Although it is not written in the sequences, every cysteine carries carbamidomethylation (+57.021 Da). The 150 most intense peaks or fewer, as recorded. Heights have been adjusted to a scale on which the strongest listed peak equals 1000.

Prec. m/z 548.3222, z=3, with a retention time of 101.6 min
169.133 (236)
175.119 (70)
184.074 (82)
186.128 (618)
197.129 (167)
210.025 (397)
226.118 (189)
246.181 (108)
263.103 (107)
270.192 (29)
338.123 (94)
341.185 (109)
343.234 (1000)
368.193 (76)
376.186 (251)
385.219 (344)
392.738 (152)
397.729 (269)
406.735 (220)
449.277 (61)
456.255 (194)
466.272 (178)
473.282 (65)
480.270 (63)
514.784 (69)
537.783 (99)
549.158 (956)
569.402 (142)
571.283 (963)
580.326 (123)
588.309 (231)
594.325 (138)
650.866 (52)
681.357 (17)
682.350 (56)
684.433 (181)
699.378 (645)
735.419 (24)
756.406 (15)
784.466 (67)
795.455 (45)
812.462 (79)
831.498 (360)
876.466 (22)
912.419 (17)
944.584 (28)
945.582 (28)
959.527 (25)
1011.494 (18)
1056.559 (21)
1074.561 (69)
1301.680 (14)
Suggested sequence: RLDADKIFDLLPVK
ID confidence: 99%
Modifications: none | Formula: C76H127N19O21 | Share of listed intensity explained: 64% | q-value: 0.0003 | Residues whose order the peaks leave open: R1-L2, V13-K14
Identified fragments: 343.234 [y3]; 571.283 [b5]; 699.378 [b6]; 831.498 [y7]; 385.219 [b3]; 397.729 [b7-H2O^2]; 376.186 [int IFD]; 169.133 [int PV-CO]; 406.735 [b7^2]; 456.255 [b4]; 684.433 [y6]; 197.129 [int PV]; 569.402 [y5]; 594.325 [b10^2]; 341.185 [b6-H2O^2]; 246.181 [y2]; 263.103 [int FD]; 537.783 [b9^2]; 812.462 [b7]; 368.193 [b3-NH3]; 1074.561 [b9]; 784.466 [a7]; 480.270 [b8^2]; 682.350 [b6-NH3]; 650.866 [b11^2]; 270.192 [b2]; 945.582 [y8 iso1]; 944.584 [y8]; 959.527 [b8]; 735.419 [y13-NH3^2]

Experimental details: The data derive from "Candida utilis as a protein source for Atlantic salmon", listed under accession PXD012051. Sampled organism(s): Salmo salar. Experimental condition: material: blood plasma. Digestion of the proteins employed trypsin. Measurements were performed with Q Exactive as the instrument.